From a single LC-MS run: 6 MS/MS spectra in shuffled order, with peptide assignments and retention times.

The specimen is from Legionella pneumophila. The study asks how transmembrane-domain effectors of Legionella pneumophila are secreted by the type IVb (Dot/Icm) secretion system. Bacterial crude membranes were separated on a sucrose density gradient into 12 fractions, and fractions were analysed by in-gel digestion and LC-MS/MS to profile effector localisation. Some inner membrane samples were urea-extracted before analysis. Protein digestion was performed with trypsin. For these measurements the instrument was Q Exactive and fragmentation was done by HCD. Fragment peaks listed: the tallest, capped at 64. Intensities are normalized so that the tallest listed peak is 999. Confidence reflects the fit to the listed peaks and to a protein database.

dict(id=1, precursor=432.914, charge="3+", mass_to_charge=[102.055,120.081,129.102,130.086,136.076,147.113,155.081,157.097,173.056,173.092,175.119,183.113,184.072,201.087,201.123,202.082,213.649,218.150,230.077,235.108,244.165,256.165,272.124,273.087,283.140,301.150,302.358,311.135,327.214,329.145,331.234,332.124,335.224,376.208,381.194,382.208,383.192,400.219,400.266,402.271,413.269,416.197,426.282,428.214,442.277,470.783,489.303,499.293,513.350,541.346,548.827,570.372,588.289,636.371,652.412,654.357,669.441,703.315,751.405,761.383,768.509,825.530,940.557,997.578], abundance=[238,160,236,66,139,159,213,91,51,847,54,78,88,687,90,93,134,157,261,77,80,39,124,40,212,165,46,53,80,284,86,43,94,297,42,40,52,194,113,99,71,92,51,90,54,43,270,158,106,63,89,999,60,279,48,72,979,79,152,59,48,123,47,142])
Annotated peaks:
m/z 570.372: y5+
m/z 669.441: y6+
m/z 173.092: a2+
m/z 201.087: b2+
m/z 329.145: VGDG internal
m/z 230.077: GDG internal
m/z 102.055: E immonium
m/z 129.102: y1-H2O+
m/z 147.113: y1+
m/z 499.293: y10++
m/z 997.578: y10+
m/z 272.124: VGD internal
m/z 825.530: y8+
m/z 400.266: y3+
m/z 513.350: y4+
m/z 335.224: y6++
m/z 157.097: VG internal
m/z 548.827: y11++
m/z 244.165: y2+
m/z 327.214: GIR internal
m/z 413.269: y8++
m/z 130.086: y1-NH3+
m/z 173.056: GD internal
m/z 426.282: VGIR internal
m/z 652.412: y6-NH3+
m/z 768.509: y7+
m/z 940.557: y9+
m/z 470.783: y9++
m/z 256.165: GVV internal
Possible sequences: {"AEVGDGVVGIRPK": "confident"}
Retention time: 18.0 min

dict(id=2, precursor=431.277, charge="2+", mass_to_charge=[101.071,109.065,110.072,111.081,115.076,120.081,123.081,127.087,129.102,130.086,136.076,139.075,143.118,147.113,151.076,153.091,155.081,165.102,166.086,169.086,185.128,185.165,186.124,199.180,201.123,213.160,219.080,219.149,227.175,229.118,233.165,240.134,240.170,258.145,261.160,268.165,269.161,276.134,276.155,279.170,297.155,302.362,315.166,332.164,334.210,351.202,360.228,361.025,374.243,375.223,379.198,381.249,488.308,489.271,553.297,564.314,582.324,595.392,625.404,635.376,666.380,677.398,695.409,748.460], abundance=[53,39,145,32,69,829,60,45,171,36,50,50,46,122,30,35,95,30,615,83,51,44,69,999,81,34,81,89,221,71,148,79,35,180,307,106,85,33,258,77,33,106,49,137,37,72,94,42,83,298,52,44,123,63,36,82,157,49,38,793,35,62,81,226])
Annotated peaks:
m/z 199.180: a2+
m/z 120.081: F immonium
m/z 635.376: y5+
m/z 261.160: IF internal
m/z 375.223: y3+
m/z 276.155: y2+
m/z 748.460: y6+
m/z 227.175: b2+
m/z 258.145: y2-H2O+
m/z 129.102: y1-H2O+
m/z 233.165: IF-CO internal
m/z 488.308: y4+
m/z 147.113: y1+
m/z 360.228: FLV internal
m/z 374.243: b3+
m/z 201.123: VE-CO internal
m/z 229.118: VE internal
m/z 489.271: FLVE internal
m/z 185.165: LV-CO internal
m/z 130.086: y1-NH3+
m/z 213.160: LV internal
Possible sequences: {"IIFLVEK": "confident"}
Retention time: 32.4 min

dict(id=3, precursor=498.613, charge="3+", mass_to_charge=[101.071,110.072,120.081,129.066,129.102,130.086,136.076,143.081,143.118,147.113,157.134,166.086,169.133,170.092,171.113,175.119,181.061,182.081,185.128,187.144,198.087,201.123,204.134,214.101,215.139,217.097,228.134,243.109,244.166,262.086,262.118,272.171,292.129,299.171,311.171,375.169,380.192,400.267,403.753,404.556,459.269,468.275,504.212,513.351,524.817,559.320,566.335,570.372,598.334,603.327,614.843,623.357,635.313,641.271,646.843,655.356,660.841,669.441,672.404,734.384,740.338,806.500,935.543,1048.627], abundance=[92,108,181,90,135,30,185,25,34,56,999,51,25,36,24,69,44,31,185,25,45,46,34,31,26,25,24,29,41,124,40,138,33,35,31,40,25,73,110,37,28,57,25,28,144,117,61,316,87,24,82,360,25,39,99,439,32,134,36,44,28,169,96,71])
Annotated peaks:
m/z 157.134: a2+
m/z 655.356: y11++
m/z 623.357: y11-CH4SO++
m/z 570.372: y5+
m/z 185.128: b2+
m/z 806.500: y7+
m/z 524.817: y9++
m/z 272.171: y2+
m/z 669.441: y6+
m/z 262.086: NM(+15.99) internal
m/z 403.753: y7++
m/z 110.072: H immonium
m/z 646.843: y11-NH3++
m/z 935.543: y8+
m/z 598.334: y10++
m/z 400.267: y3+
m/z 1048.627: y9+
m/z 175.119: y1+
m/z 566.335: y10-CH4SO++
m/z 468.275: y8++
m/z 375.169: INM(+15.99) internal
m/z 299.171: b3+
m/z 143.118: GL-CO internal
m/z 513.351: y4+
m/z 459.269: y8-H2O++
m/z 380.192: LEH internal
m/z 504.212: NM(+15.99)LE internal
m/z 171.113: GL internal
m/z 228.134: IN internal
m/z 603.327: b11-NH3++
Possible sequences: {"AINM(+15.99)LEHVGLKPR": "confident"}
Retention time: 17.6 min

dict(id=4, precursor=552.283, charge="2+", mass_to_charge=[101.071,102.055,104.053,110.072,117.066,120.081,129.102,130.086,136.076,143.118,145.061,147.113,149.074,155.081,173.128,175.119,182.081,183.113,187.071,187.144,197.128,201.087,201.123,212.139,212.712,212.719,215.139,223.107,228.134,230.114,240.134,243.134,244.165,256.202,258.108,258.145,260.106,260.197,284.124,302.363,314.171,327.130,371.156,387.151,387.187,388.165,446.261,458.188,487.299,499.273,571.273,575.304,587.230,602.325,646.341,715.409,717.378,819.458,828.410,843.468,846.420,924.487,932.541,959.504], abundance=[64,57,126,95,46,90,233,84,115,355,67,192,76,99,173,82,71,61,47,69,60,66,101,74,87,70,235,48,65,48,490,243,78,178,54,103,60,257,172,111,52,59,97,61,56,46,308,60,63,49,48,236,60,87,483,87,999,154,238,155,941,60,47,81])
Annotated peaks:
m/z 717.378: y7+
m/z 846.420: y8+
m/z 240.134: b3-H2O+
m/z 646.341: y6+
m/z 446.261: y4+
m/z 260.197: y2+
m/z 243.134: IE internal
m/z 828.410: y8-H2O+
m/z 575.304: y5+
m/z 215.139: IE-CO internal
m/z 129.102: y1-H2O+
m/z 147.113: y1+
m/z 173.128: SI-CO internal
m/z 258.145: b3+
m/z 201.123: SI internal
m/z 130.086: y1-NH3+
m/z 959.504: y9+
m/z 145.061: b2+
m/z 201.087: EA internal
m/z 387.151: AEGE internal
m/z 183.113: SI-H2O internal
m/z 102.055: E immonium
m/z 387.187: b4+
m/z 258.108: AEG internal
m/z 314.171: IEA internal
m/z 187.071: EG internal
m/z 117.066: a2+
Possible sequences: {"GSIEAAEGELK": "confident"}
Retention time: 19.0 min

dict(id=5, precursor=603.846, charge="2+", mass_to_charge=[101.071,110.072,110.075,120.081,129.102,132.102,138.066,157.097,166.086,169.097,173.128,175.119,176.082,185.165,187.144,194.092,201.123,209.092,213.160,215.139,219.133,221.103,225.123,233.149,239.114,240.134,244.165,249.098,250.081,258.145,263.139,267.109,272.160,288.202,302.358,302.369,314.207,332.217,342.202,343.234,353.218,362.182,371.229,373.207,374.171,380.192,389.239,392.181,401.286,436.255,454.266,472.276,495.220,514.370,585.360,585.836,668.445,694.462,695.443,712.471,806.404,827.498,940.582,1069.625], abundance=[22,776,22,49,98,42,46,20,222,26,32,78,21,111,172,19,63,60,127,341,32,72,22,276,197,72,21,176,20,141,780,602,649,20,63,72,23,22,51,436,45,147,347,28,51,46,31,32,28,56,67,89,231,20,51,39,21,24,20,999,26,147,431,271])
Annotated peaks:
m/z 712.471: y6+
m/z 110.072: H immonium
m/z 267.109: b2+
m/z 940.582: y8+
m/z 215.139: TL internal
m/z 1069.625: y9+
m/z 495.220: b4+
m/z 239.114: a2+
m/z 249.098: b2-H2O+
m/z 187.144: TL-CO internal
m/z 827.498: y7+
m/z 362.182: b3-H2O+
m/z 175.119: y1+
m/z 380.192: b3+
m/z 401.286: y3+
m/z 806.404: b7+
m/z 694.462: y6-H2O+
m/z 288.202: y2+
m/z 695.443: y6-NH3+
m/z 514.370: y4+
Possible sequences: {"HELDPTLLLR": "confident"}
Retention time: 32.7 min

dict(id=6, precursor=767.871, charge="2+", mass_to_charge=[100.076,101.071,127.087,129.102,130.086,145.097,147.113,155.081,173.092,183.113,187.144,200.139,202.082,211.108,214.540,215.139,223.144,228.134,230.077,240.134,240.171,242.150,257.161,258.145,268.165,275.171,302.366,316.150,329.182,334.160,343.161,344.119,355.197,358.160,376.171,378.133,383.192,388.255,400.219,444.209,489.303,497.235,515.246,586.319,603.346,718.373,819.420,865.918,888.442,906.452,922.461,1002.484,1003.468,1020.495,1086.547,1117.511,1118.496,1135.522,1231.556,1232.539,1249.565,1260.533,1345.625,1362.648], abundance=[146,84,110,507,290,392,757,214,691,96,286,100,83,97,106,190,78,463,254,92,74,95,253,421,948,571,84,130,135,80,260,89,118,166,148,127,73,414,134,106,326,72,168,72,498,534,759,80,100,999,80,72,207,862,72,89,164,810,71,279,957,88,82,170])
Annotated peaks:
m/z 906.452: y8+
m/z 1249.565: y11+
m/z 268.165: b3-H2O+
m/z 1020.495: y9+
m/z 1135.522: y10+
m/z 819.420: y7+
m/z 147.113: y1+
m/z 173.092: b2+
m/z 275.171: y2+
m/z 718.373: y6+
m/z 129.102: y1-H2O+
m/z 603.346: y5+
m/z 228.134: LN internal
m/z 258.145: y2-NH3+
m/z 388.255: y3+
m/z 145.097: a2+
m/z 489.303: y4+
m/z 130.086: y1-NH3+
m/z 187.144: TL-CO internal
m/z 1232.539: y11-NH3+
m/z 343.161: LND internal
m/z 230.077: ND internal
m/z 257.161: y2-H2O+
m/z 155.081: b2-H2O+
m/z 1003.468: y9-NH3+
m/z 215.139: TL internal
m/z 1362.648: y12+
m/z 515.246: b5+
m/z 1118.496: y10-NH3+
m/z 329.182: TLN internal
m/z 400.219: b4+
m/z 444.209: TLND internal
m/z 200.139: LN-CO internal
m/z 888.442: y8-H2O+
m/z 242.150: LQ internal
m/z 344.119: NDN internal
m/z 1117.511: y10-H2O+
m/z 101.071: Q immonium
m/z 202.082: NS internal
m/z 1345.625: y12-NH3+
m/z 383.192: b4-NH3+
m/z 497.235: b5-H2O+
m/z 586.319: y5-NH3+
m/z 1002.484: y9-H2O+
m/z 1231.556: y11-H2O+
Possible sequences: {"ATLNDNSTDNTLQK": "confident"}
Retention time: 12.9 min